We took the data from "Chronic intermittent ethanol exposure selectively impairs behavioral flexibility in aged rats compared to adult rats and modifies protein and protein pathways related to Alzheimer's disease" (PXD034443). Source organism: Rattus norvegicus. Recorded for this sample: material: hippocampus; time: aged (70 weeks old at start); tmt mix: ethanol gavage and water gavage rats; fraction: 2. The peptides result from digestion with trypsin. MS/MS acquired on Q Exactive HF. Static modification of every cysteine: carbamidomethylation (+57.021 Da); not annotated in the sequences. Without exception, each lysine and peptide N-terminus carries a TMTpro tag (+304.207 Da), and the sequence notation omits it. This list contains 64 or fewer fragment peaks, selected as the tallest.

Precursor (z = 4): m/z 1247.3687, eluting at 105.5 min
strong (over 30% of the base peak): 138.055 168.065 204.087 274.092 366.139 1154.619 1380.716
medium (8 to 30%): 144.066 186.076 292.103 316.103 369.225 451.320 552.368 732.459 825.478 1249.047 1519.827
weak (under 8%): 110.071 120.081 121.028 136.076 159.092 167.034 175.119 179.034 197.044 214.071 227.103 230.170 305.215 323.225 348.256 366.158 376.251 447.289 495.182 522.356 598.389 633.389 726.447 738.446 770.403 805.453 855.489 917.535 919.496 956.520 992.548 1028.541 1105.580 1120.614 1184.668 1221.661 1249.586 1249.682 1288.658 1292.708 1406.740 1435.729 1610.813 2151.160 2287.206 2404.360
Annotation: {"y(1) +K": 451.320, "y(2) +F": 598.389, "y(3) +Q": 726.447, "y(4) +E": 855.489, "y(5) +H": 992.548, "y(19)++": 1249.682, "b(1) +A": 376.251, "b(2) +A": 447.289, "b(5) +PFN": 805.453, "b(6) +N": 919.496, "b(7) +W": 1105.580, "a(1)": 348.256, "Imm-H": 110.071, "Imm-F": 120.081, "Imm-W": 159.092, "intact tag": 305.215}
Peptide: AAPFNNWM(ox)EGAMEDLQDTFIVHTIEEIQGLTTAHEQFK (prob. 60%); else AAPFNNWMEGAM(ox)EDLQDTFIVHTIEEIQGLTTAHEQFK (prob. 30%)
Localization is not certain.
Protein: Alpha-actinin-1 (Actn1, Q9Z1P2) | Precursor neutral mass: 4985.446 Da